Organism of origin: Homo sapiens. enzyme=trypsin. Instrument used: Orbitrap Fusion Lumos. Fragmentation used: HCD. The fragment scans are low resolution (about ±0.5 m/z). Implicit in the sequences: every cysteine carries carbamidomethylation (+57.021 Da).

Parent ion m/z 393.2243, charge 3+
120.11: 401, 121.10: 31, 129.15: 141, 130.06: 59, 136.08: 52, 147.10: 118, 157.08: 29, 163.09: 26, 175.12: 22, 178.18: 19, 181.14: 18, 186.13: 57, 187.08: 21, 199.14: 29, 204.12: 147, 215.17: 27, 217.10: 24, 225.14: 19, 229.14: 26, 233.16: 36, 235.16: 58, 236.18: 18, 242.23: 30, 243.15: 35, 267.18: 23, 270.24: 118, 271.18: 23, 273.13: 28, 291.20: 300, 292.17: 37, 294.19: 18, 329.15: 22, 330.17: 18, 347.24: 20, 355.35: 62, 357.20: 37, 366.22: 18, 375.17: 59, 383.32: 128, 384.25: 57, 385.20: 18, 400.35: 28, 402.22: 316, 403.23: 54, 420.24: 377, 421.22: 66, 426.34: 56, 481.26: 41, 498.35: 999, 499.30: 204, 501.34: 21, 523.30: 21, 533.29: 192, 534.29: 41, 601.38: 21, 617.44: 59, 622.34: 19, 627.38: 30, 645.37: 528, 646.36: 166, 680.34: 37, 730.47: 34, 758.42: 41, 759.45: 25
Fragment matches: 147.10 = y1 +K, 204.12 = y2 +G, 291.20 = y3 +S, 420.24 = y4 +E, 533.29 = y5 +L, 267.18 = y5++, 680.34 = y6 +F, 270.24 = b2 +RL, 383.32 = b3 +I, 498.35 = b4 +D, 645.37 = b5 +F, 758.42 = b6 +L, 186.13 = y2-H2O, 273.13 = y3-H2O, 402.22 = y4-H2O, 481.26 = b4-NH3, 627.38 = b5-H2O, 242.23 = a2, 355.35 = a3, 129.15 = a1 or y1-H2O, 120.11 = imm F, 421.22 = y4 M+1, 499.30 = b4 M+1, 534.29 = y5 M+1, 646.36 = b5 M+1, 759.45 = b6 M+1
Proposed sequence: RLIDFLESGK 99%
Elemental formula: C53H88N14O16; Monoisotopic mass: 1176.6503 Da; Cleavages seen: 8 of 9; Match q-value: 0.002; Taxon: Homo sapiens; Peptide ends: one end was not made by the enzyme